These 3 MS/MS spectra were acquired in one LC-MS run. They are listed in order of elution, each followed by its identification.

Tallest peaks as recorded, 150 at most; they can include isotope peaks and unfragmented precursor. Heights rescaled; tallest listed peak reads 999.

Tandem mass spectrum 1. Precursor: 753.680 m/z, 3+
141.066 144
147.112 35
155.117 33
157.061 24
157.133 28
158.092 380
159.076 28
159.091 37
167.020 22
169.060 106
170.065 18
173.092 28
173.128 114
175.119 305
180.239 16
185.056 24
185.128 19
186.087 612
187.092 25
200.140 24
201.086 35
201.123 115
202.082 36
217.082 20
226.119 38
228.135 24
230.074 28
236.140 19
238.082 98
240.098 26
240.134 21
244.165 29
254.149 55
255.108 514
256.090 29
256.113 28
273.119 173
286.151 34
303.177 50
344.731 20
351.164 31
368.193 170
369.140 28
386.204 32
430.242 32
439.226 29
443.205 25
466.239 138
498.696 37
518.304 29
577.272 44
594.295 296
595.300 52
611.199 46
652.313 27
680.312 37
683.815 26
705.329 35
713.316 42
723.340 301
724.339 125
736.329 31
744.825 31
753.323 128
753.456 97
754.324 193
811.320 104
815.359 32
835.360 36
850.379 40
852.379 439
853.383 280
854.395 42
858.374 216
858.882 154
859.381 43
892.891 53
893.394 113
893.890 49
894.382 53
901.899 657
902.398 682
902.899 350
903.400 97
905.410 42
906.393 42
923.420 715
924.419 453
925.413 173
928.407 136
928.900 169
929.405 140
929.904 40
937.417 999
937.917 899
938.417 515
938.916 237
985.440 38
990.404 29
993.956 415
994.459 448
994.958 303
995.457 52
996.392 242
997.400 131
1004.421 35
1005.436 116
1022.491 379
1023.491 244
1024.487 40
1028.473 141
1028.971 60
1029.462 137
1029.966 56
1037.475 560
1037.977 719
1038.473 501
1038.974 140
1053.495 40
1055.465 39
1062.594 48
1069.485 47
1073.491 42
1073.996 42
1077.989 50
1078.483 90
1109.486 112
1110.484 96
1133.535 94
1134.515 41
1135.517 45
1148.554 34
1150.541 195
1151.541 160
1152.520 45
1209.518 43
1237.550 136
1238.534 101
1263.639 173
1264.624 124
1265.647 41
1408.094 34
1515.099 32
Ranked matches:
1. NASLASSNNDLQVAEEQYQR, carrying a sodium ion in place of a proton (+21.982 Da) at an undetermined site (highly likely, 90%)
Protein match: Golgin A3 (Golga3, D3ZLD5); Taxon: Rattus norvegicus
Assigned peaks:
* 175.12 = y1
* 303.18 = y2
* 466.24 = y3
* 594.30 = y4
* 723.34 = y5
* 852.38 = y6
* 923.42 = y7
* 1022.49 = y8
* 1150.54 = y9
* 1263.64 = y10
* 858.37 = y14++
* 901.90 = y15++
* 937.42 = y16++
* 993.96 = y17++
* 1037.48 = y18++
* 186.09 = b2
* 273.12 = b3
* 386.20 = b4
* 996.39 = b10
* 1109.49 = b11
* 1237.55 = b12
* 286.15 = y2-NH3
* 577.27 = y4-NH3
* 705.33 = y5-H2O
* 835.36 = y6-NH3
* 905.41 = y7-H2O
* 906.39 = y7-NH3
* 1133.54 = y9-NH3
* 892.89 = y15-H2O++
* 893.39 = y15-NH3++
* 928.41 = y16-H2O++
* 928.90 = y16-NH3++
* 985.44 = y17-NH3++
* 1028.47 = y18-H2O++
* 169.06 = b2-NH3
* 255.11 = b3-H2O
* 256.09 = b3-NH3
* 368.19 = b4-H2O
* 439.23 = b5-H2O
* 158.09 = a2
* 141.07 = int. AS-H2O
* 157.13 = int. LA-CO
* 159.08 = int. AS
* 173.09 = int. AE-CO
* 173.13 = int. SL-CO
* 185.13 = int. LA
* 200.14 = int. QV-CO
* 201.09 = int. AE
* 201.12 = int. SL
* 202.08 = int. SN
* 228.14 = int. QV
* 170.07 = b2-NH3 iso1
* 187.09 = b2 iso1
* 256.11 = b3-H2O iso1
* 595.30 = y4 iso1
* 724.34 = y5 iso1
* 853.38 = y6 iso1
* 854.40 = y6 iso2
* 858.88 = y14++ iso1
* 859.38 = y14++ iso2
* 893.89 = y15-NH3++ iso1
* 902.40 = y15++ iso1
* 902.90 = y15++ iso2
* 903.40 = y15++ iso3
* 924.42 = y7 iso1
* 929.41 = y16-NH3++ iso1
* 929.90 = y16-NH3++ iso2
* 937.92 = y16++ iso1
* 938.42 = y16++ iso2
* 938.92 = y16++ iso3
* 994.46 = y17++ iso1
* 994.96 = y17++ iso2
* 995.46 = y17++ iso3
* 997.40 = b10 iso1
* 1023.49 = y8 iso1
* 1024.49 = y8 iso2
* 1028.97 = y18-H2O++ iso1
* 1037.98 = y18++ iso1
* 1038.47 = y18++ iso2
* 1038.97 = y18++ iso3
* 1110.48 = b11 iso1
* 1151.54 = y9 iso1

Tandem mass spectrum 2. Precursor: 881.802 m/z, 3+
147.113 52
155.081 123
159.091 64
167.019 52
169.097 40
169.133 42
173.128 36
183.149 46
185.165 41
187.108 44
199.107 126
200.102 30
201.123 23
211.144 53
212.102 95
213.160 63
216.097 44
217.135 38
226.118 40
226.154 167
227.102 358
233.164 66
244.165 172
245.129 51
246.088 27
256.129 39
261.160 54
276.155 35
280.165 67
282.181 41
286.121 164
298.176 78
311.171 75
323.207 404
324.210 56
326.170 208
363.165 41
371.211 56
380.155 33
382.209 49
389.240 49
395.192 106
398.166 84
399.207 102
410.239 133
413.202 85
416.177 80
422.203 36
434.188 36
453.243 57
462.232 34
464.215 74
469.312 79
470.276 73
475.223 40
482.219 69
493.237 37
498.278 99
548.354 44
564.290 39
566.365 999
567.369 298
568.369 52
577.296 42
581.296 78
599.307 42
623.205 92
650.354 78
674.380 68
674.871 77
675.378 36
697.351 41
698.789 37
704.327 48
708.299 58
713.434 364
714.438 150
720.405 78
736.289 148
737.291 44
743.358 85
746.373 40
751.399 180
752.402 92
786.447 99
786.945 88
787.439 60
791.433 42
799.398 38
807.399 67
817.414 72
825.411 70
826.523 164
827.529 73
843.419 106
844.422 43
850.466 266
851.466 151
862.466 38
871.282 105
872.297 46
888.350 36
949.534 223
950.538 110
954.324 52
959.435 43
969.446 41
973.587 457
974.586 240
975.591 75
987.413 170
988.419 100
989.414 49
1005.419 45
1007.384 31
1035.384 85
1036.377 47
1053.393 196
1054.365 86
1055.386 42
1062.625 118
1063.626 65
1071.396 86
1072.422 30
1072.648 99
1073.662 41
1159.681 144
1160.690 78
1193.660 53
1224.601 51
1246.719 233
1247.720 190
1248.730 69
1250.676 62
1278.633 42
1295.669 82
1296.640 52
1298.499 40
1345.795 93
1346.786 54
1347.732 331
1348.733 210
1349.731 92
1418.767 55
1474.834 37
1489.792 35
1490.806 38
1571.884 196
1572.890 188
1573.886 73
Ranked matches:
1. SGTSTPLAQPNVAAPGMLVVTNFLEK via the M+1 peak (highly likely, 90%)
PTMs: none; Backbone bonds with an ion: 15 of 25; Protein match: AFG2 AAA ATPase homolog A (Afg2a, A0A8I6A2A6); Taxon: Rattus norvegicus; Order not shown by the fragments: S1-T5, P6-Q9, P10-V12, N22-F23
Assigned peaks:
* 147.11 = y1
* 276.16 = y2
* 389.24 = y3
* 650.35 = y5
* 751.40 = y6
* 850.47 = y7
* 949.53 = y8
* 1062.63 = y9
* 1193.66 = y10
* 1250.68 = y11
* 1347.73 = y12
* 1418.77 = y13
* 1489.79 = y14
* 434.19 = b5
* 843.42 = b9
* 1295.67 = b14
* 416.18 = b5-H2O
* 697.35 = b8-H2O
* 825.41 = b9-H2O
* 1278.63 = b14-NH3
* 752.40 = y6 iso1
* 844.42 = b9 iso1
* 851.47 = y7 iso1
* 950.54 = y8 iso1
* 1063.63 = y9 iso1
* 1348.73 = y12 iso1
* 1349.73 = y12 iso2
* 1490.81 = y14 iso1

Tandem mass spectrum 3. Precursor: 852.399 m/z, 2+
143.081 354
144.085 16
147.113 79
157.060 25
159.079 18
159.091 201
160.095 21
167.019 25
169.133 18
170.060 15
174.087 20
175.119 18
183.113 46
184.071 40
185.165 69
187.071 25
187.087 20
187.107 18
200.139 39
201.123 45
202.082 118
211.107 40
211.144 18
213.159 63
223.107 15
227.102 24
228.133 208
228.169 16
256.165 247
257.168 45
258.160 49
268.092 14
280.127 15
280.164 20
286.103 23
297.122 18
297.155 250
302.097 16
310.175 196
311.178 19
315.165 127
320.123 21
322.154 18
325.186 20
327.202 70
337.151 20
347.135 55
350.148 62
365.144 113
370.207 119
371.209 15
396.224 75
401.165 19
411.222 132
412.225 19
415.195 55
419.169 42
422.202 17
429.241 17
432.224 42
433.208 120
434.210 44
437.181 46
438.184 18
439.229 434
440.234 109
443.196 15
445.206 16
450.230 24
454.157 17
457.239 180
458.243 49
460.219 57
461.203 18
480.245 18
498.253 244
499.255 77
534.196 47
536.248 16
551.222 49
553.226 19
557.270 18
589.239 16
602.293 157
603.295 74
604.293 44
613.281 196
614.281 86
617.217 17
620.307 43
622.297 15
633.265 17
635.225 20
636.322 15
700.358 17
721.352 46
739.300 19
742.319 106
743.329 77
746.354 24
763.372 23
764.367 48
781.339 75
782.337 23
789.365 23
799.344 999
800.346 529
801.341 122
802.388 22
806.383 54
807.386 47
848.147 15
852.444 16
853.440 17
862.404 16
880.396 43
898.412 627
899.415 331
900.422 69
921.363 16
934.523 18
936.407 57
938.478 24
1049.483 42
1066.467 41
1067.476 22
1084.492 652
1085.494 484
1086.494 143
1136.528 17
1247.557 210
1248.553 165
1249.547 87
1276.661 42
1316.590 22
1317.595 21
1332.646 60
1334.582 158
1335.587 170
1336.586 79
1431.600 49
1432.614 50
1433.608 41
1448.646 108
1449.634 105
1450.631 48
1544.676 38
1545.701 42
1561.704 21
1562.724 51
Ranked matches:
1. (+43.01)-VLNSYWVGEDSTYK (highly likely, 90%)
PTMs: carbamylation on the N-terminus; Backbone bonds with an ion: 13 of 13; Order not shown by the fragments: none
Assigned peaks:
* 147.11 = y1
* 310.18 = y2
* 411.22 = y3
* 498.25 = y4
* 613.28 = y5
* 742.32 = y6
* 799.34 = y7
* 898.41 = y8
* 1084.49 = y9
* 1247.56 = y10
* 1334.58 = y11
* 1561.70 = y13
* 143.08 = b1
* 256.17 = b2
* 370.21 = b3
* 457.24 = b4
* 620.31 = b5
* 806.38 = b6
* 480.25 = y4-H2O
* 781.34 = y7-H2O
* 880.40 = y8-H2O
* 1431.60 = y12-NH3
* 1544.68 = y13-NH3
* 439.23 = b4-H2O
* 602.29 = b5-H2O
* 228.17 = a2
* 174.09 = int. NS-CO
* 184.07 = int. NS-H2O
* 187.07 = int. GE
* 200.14 = int. LN-CO
* 202.08 = int. NS
* 228.13 = int. LN
* 297.16 = int. LNS-H2O
* 302.10 = int. GED
* 315.17 = int. LNS
* 322.15 = int. YW-CO
* 347.14 = int. NSY-H2O
* 350.15 = int. YW
* 365.14 = int. NSY
* 401.17 = int. VGED
* 419.17 = int. SYW-H2O
* 437.18 = int. SYW
* 536.25 = int. SYWV
* 551.22 = int. NSYW
* 159.09 = Imm-W
* 144.09 = b1 iso1
* 160.10 = Imm-W iso1
* 257.17 = b2 iso1
* 311.18 = y2 iso1
* 371.21 = b3 iso1
* 412.23 = y3 iso1
* 438.18 = int. SYW iso1
* 440.23 = b4-H2O iso1
* 458.24 = b4 iso1
* 499.26 = y4 iso1
* 603.30 = b5-H2O iso1
* 604.29 = b5-H2O iso2
* 614.28 = y5 iso1
* 743.33 = y6 iso1
* 782.34 = y7-H2O iso1
* 800.35 = y7 iso1
* 807.39 = b6 iso1
* 899.42 = y8 iso1
* 900.42 = y8 iso2
* 1085.49 = y9 iso1
* 1086.49 = y9 iso2
* 1248.55 = y10 iso1
* 1249.55 = y10 iso2
* 1335.59 = y11 iso1
* 1336.59 = y11 iso2
* 1432.61 = y12-NH3 iso1
* 1433.61 = y12-NH3 iso2

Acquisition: The sample was obtained from Rattus norvegicus. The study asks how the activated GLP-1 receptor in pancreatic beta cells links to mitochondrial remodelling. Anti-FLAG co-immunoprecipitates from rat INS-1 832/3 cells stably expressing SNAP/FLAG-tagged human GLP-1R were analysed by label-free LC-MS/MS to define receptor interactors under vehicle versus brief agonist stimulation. Proteolysis was carried out with trypsin. Instrument: Q Exactive, HCD.